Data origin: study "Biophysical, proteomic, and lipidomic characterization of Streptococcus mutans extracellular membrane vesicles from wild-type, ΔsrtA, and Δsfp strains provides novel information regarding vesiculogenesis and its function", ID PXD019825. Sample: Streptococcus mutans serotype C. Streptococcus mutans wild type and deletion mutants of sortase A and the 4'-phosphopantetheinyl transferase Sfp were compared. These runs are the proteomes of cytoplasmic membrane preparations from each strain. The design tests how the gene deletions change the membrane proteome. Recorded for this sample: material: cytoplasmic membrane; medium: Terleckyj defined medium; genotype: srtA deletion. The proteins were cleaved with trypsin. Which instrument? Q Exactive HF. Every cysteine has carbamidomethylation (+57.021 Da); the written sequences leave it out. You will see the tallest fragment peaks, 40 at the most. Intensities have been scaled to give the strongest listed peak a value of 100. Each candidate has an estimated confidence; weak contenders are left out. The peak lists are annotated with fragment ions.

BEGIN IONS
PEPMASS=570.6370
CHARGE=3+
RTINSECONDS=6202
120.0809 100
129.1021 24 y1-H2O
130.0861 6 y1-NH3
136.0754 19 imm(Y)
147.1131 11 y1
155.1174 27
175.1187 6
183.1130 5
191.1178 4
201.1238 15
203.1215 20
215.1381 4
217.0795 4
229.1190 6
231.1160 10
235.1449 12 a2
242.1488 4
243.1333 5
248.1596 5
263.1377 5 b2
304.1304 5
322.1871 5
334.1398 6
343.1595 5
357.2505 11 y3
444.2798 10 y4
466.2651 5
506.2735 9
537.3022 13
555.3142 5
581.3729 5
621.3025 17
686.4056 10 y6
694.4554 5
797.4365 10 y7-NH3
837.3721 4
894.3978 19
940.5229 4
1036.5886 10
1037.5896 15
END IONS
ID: YVYDLEIQELSPLK
Estimated probability: 0.90
Could also be: none
PTMs: none
Elemental formula: C80H124N16O25
Theoretical neutral mass: 1708.8924 Da
Precursor mass error: -1.9 ppm
Explained intensity: 25%
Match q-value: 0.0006
Probable second peptide in the scan: QLAIELFGSEDSMIR (3+, m/z 570.29): y1 175.1187, b2 242.1488, y4 506.2735, b5 555.3142, y5 621.3025, y7 837.3721, y8 894.3978